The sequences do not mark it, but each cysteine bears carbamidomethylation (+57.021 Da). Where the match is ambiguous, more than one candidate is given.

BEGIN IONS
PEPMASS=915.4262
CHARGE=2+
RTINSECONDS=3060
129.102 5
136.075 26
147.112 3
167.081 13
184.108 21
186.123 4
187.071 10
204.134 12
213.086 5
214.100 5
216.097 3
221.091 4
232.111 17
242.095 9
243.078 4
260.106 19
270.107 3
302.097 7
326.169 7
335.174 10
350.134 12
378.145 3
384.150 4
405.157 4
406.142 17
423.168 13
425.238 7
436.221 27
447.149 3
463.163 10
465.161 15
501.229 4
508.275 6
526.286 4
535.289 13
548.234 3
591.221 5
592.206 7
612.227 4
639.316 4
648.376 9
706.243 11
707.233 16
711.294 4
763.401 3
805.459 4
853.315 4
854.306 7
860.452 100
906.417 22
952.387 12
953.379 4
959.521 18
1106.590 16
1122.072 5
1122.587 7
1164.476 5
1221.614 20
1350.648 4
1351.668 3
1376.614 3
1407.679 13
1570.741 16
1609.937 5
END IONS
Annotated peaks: y1 +K (147.112) | y2 +G (204.134) | y3 +M (335.174) | y4 +T (436.221) | y5 +V (535.289) | y6 +I (648.376) | y7 +D (763.401) | y8 +P (860.452) | y9 +V (959.521) | y10 +F (1106.590) | y11 +D (1221.614) | y12 +E (1350.648) | y13 +G (1407.679) | y14 +Y (1570.741) | b2 +QM (260.106) | b3 +Y (423.168) | y1-18 (129.102) | y2-18 (186.123) | b2-18 (242.095) | b2-17 (243.078) | b3-18 (405.157) | b3-17 (406.142) | b4-17 (463.163) | b5-18 (591.221) | b5-17 (592.206) | b6-18 (706.243) | b6-17 (707.233) | b7-18 (853.315) | b7-17 (854.306) | b8-18 (952.387) | b12-18 (1376.614) | a2 (232.111) | precursor-18^2+ (906.417) | int. GE (187.071) | int. PD (213.086) | int. YG (221.091) | int. GED (302.097) | int. PDI (326.169) | int. YGE (350.134) | int. VPDI (425.238) | int. YGED (465.161) | int. PDIVT (526.286) | imm. Y (136.075)
Possible peptides:
#1 QMYGEDFVPDIVTMGK (99%)
PTMs: none; Calculated mass: 1828.8376 Da; Precursor error: +0.2 ppm; Explained intensity: 83%; Neutral mass: 1828.838 Da

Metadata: The sample was prepared from Homo sapiens. Spectra were acquired by HCD fragmentation.